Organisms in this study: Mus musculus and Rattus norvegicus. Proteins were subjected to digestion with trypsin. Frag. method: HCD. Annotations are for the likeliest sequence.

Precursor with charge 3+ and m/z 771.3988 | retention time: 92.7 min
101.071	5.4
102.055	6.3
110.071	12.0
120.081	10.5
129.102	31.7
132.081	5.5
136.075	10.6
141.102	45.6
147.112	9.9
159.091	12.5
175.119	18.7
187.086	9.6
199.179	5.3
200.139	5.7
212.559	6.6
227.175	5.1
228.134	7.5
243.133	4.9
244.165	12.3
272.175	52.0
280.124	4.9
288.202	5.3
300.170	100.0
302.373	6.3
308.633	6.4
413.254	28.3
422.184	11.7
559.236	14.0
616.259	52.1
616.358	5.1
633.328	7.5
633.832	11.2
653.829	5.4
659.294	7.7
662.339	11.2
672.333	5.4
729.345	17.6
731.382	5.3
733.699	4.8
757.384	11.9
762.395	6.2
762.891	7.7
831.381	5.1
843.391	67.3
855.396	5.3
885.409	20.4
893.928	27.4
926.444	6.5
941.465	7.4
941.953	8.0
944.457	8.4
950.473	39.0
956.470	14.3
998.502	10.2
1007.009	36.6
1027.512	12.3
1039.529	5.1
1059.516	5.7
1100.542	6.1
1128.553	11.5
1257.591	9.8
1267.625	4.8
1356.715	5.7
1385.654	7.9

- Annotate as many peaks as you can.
  300.170 (b2), 843.391 (y7), 616.259 (y5), 272.175 (a2), 950.473 (y17 2+), 1007.009 (y18 2+), 413.254 (b3), 893.928 (y16 2+), 885.409 (y16-NH3 2+), 175.119 (y1), 729.345 (y6), 956.470 (y8), 559.236 (y4), 159.091 (imm W), 1027.512 (y9), 110.071 (imm H), 757.384 (y13 2+), 422.184 (y3), 1128.553 (y10), 998.502 (y18-NH3 2+), 1257.591 (y11), 941.953 (y17-NH3 2+), 1385.654 (y12), 228.134 (int. IN), 941.465 (y17-H2O 2+), 308.633 (y5 2+), 102.055 (imm E), 200.139 (int. IN-CO), 1356.715 (b12), 101.071 (imm Q), 199.179 (int. IL-CO), 227.175 (int. IL), 280.124 (y4 2+), 733.699 (y19 3+)

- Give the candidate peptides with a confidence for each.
  - IWILTGDKQETAINIGHSC[+57.0215]R	0.99